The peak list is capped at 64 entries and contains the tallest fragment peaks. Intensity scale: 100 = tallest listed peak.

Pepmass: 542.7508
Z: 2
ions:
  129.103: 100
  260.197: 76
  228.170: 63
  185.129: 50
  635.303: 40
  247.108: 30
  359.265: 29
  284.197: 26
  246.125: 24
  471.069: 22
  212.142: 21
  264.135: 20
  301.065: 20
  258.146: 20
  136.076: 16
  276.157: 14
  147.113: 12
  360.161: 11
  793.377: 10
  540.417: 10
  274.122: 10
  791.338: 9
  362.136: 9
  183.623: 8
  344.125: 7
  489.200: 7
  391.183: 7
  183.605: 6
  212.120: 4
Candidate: QYSAPFDEK, secure
PTMs: none
Molecular formula: C49H69N11O17
Theoretical neutral mass: 1083.4873 Da
Precursor mass error: -0.2 ppm
Cleavages seen: 5 of 8
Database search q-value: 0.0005
Organism: Bacillus subtilis
Residues whose order the peaks leave open: Q1-Y2, S3-A4, P5-F6
Interpreted peaks: 129.103 y1-H2O, 136.076 imm(Y), 147.113 y1, 258.146 y2-H2O, 264.135 a2, 274.122 b2-H2O, 276.157 y2, 362.136 b3-NH3, 391.183 y3, 489.200 int. PFDE, 635.303 y5, 791.338 b7-H2O, 793.377 y7

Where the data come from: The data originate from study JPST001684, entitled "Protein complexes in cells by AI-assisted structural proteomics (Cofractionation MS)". The specimen is from Bacillus subtilis subsp. subtilis str. 168. Protein cleavage by trypsin. Measured on Q Exactive.